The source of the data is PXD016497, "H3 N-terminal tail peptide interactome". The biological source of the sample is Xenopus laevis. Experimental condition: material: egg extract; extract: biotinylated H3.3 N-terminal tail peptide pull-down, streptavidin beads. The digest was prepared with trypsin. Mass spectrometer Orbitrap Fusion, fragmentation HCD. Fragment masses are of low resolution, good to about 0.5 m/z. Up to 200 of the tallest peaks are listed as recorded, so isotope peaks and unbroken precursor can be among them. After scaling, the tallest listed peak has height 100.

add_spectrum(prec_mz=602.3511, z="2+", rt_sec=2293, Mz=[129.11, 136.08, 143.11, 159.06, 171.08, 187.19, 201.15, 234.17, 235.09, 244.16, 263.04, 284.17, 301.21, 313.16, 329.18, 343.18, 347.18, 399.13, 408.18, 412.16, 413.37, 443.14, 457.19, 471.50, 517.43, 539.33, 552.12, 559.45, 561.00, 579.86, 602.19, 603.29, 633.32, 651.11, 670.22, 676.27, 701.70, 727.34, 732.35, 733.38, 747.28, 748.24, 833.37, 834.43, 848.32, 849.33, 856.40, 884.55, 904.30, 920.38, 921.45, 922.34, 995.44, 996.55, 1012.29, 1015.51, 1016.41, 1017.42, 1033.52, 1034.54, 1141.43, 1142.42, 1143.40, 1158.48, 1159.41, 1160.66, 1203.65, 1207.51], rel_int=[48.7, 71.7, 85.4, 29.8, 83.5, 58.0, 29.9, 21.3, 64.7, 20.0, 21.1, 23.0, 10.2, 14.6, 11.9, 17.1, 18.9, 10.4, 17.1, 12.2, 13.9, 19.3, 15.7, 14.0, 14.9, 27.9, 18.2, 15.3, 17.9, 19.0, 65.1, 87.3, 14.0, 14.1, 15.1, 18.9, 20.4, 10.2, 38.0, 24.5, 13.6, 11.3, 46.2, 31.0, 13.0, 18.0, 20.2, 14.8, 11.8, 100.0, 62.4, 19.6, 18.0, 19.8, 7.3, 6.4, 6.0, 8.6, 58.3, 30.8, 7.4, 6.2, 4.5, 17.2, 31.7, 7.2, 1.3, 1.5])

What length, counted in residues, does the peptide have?
Peptide length = 12 residues.

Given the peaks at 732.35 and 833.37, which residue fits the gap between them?
Measured gap 101.02 versus residue mass 101.05: a match to threonine (T).

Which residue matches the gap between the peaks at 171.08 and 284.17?
The gap equals 113.09 and corresponds to leucine or isoleucine (L/I), which has a residue mass of 113.08.

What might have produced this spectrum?
AVISTGNTLLSK (0.99)

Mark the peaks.
129.11: y1-H2O, 143.11: a2, 171.08: b2, 234.17: y2, 284.17: b3, 329.18: y3-H2O or y6-H2O++, 343.18: a4, 347.18: y3, 443.14: y4-NH3, 517.43: y10++, 727.34: b8-NH3, 732.35: y7, 833.37: y8, 834.43: y8 isotope, 920.38: y9, 921.45: y9 isotope, 1015.51: y10-H2O, 1033.52: y10, 1034.54: y10 isotope

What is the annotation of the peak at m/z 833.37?
The signal at m/z 833.37 is annotated y8: the last 8 residues (TGNTLLSK), charge 1+.

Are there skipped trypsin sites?
None present.